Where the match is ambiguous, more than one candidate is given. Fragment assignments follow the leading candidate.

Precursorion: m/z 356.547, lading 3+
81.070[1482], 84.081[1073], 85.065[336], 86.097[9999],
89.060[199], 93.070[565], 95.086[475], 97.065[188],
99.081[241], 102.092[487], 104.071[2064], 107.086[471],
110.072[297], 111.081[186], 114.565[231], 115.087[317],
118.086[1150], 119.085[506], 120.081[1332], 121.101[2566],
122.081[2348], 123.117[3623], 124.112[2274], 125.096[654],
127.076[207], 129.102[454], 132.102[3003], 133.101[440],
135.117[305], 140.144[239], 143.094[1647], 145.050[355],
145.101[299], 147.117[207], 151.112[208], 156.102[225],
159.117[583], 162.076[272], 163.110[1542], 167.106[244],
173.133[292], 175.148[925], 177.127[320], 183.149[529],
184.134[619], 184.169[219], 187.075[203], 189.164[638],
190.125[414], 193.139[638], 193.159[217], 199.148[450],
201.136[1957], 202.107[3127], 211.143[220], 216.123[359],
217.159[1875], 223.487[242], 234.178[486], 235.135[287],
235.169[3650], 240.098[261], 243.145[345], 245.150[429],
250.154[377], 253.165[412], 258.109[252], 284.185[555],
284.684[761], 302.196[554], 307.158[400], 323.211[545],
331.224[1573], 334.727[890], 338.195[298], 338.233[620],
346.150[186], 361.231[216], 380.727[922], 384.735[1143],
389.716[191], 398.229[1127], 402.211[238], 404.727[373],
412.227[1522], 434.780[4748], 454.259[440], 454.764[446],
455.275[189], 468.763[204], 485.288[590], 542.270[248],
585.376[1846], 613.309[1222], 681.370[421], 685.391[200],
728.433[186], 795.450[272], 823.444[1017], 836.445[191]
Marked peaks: 132.102 [y1], 542.270 [b4], 613.309 [b5], 307.158 [b5^2], 823.444 [b7], 412.227 [b7^2], 468.763 [b8^2], 795.450 [a7], 84.081 [immonium K-NH3], 86.097 [immonium L/I], 110.072 [immonium H], 120.081 [immonium F]
Interpretation: KEFHAPLII
Conf.: likely, 80%
Neutral mass: 1066.619 Da

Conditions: The sample originates from Homo sapiens. The sample: strain: HMy2.C1R transfected with HLA-B*40:02; material: B lymphoblastoid cells; extract: HLA class I-bound peptides (W6/32 immunoaffinity, acid elution). Measurement was carried out with no protease digestion. Fragmentation by HCD; spectra measured on Q Exactive.